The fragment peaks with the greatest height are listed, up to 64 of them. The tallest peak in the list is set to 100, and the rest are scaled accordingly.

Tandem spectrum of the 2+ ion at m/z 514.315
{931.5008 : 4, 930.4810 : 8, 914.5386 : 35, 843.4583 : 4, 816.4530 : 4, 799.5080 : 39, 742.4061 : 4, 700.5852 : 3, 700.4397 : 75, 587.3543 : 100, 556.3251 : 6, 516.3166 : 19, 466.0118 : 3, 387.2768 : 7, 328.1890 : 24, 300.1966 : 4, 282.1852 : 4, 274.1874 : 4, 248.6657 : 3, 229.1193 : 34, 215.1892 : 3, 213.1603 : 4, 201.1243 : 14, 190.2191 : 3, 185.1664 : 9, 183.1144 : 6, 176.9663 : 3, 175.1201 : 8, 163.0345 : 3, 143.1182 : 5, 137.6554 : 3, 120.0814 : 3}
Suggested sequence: LDVLAELVR, firm
Modifications: none
Formula: C46H82N12O14
Theoretical neutral mass: 1026.6073 Da
Bond coverage: 8 of 8
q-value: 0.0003
Measured neutral mass: 1026.615 Da
Peak annotations:
587.3543 → y5
700.4397 → y6
799.5080 → y7
914.5386 → y8
229.1193 → b2
328.1890 → b3
516.3166 → y4
201.1243 → a2
185.1664 → int. VL-CO
175.1201 → y1
387.2768 → y3
213.1603 → int. VL
300.1966 → a3
274.1874 → y2

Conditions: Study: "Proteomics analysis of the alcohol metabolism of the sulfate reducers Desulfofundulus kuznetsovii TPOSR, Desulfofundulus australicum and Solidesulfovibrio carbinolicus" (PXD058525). The protease used was trypsin. The mass spectrometer used was Orbitrap Exploris 480, with HCD as the fragmentation method.